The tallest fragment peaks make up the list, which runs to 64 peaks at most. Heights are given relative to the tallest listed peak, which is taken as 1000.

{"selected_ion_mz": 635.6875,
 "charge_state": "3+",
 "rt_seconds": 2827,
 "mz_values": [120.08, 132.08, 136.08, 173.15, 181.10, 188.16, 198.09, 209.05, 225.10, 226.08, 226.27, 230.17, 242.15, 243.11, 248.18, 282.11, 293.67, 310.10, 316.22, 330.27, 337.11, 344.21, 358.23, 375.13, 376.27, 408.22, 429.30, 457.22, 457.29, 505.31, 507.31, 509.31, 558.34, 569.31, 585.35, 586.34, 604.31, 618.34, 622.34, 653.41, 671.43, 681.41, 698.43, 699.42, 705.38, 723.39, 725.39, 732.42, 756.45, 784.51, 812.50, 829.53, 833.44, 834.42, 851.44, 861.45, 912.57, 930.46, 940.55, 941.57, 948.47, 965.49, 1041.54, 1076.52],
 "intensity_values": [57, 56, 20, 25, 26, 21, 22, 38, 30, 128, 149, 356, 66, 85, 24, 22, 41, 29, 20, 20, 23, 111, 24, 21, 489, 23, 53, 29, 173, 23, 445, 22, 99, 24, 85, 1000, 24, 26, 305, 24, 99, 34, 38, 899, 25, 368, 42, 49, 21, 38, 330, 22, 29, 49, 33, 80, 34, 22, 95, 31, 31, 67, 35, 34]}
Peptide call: (+229.16)-NLEILQNQTDMK(+229.16) 99%
PTMs: a TMT 6/10/11-plex tag on the N-terminus and a TMT 6/10/11-plex tag on K12 | Molecular formula: C76[13C]8H143N19[15N]2O26S | Matched intensity: 78% | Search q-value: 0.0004 | Species: Homo sapiens | Precursor neutral mass: 1904.041 Da | Order not fixed by the main ion series: none
Fragment ions: 230.17 -> tag ion, 242.15 -> internal-LQ, 243.11 -> internal-QN, 316.22 -> a(1), 344.21 -> b(1), 376.27 -> y(1), 429.30 -> a(2), 457.29 -> b(2), 507.31 -> y(2), 558.34 -> a(3), 569.31 -> b(3)-17, 586.34 -> b(3), 622.34 -> y(3), 671.43 -> a(4), 681.41 -> b(4)-18, 699.42 -> b(4), 705.38 -> y(4)-18, 723.39 -> y(4), 784.51 -> a(5), 812.50 -> b(5), 833.44 -> y(5)-18, 834.42 -> y(5)-17, 851.44 -> y(5), 948.47 -> y(6)-17, 965.49 -> y(6), 1076.52 -> y(7)-17

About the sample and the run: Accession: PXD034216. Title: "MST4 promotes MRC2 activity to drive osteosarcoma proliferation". Sample origin: Homo sapiens. Recorded for this sample: strain: SaOS-2; material: osteosarcoma cells; tmt mix: MST4 overexpression and empty vector control, three replicates each. The peptides result from digestion with trypsin. Instrument: Orbitrap Fusion; fragmentation: HCD.